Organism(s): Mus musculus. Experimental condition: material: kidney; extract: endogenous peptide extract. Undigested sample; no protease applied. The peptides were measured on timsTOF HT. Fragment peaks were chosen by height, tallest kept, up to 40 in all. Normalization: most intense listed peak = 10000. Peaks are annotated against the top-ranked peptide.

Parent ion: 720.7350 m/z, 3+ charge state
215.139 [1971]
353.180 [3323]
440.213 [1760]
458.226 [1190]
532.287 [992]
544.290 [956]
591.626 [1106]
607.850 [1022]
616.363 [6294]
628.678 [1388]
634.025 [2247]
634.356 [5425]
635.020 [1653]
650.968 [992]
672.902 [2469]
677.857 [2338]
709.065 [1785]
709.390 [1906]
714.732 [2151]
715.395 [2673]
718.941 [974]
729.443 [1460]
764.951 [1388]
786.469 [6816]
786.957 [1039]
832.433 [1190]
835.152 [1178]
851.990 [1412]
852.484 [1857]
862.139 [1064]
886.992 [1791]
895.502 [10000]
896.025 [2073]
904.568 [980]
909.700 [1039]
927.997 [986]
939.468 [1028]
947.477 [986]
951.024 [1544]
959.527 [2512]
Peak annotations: y10++ at 616.36, y11++ +I at 672.90, y12++ +I at 729.44, y13++ +N at 786.47, y14++ +M at 851.99, y15++ +S at 895.50, y16++ +Q at 959.53, b4 at 458.23, y10-NH3++ at 607.85, y15-NH3++ at 886.99, y16-NH3++ at 951.02, b3-H2O at 353.18, b4-H2O at 440.21, a2 at 215.14, p-H2O+++ at 714.73, y14++ isotope at 852.48
Possible sequences:
1) ELQSMNIIPRLKLAKYNE - 90%
Calculated monoisotopic mass: 2159.1773 Da; Precursor error: +2.7 ppm; Matched intensity: 56%; Cleavages seen: 7 of 17; Source protein: DNA-directed RNA polymerase III subunit RPC2 (Polr3b, P59470); Order not fixed by the main ion series: E1-L2, P9-E18